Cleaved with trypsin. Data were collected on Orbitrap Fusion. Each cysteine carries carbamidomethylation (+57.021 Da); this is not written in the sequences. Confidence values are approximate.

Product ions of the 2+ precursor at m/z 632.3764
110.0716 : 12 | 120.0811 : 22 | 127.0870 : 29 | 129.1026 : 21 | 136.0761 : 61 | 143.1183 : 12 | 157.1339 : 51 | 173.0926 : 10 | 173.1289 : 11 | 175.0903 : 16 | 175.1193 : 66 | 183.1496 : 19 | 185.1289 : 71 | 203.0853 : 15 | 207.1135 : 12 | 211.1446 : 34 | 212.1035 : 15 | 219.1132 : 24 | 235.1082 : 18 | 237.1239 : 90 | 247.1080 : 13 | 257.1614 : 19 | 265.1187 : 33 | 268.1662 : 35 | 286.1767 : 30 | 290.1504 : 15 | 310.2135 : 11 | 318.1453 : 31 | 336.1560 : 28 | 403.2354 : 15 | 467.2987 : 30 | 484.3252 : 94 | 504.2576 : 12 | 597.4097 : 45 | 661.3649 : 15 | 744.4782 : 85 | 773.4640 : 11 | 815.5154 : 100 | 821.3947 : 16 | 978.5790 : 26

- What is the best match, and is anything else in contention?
  1. LATYAFLPIVR: very high, 99%

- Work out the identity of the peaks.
  175.1193 = y1, 484.3252 = y4, 597.4097 = y5, 744.4782 = y6, 815.5154 = y7, 978.5790 = y8, 185.1289 = b2, 286.1767 = b3, 257.1614 = y2-NH3, 467.2987 = y4-NH3, 268.1662 = b3-H2O, 157.1339 = a2, 173.0926 = int AT, 183.1496 = int LP-CO, 207.1135 = int YA-CO, 211.1446 = int LP, 219.1132 = int AF, 235.1082 = int YA, 237.1239 = int TY-CO, 247.1080 = int TY-H2O, 265.1187 = int TY, 310.2135 = int PIV, 318.1453 = int ATY-H2O, 336.1560 = int ATY, 120.0811 = F immonium, 136.0761 = Y immonium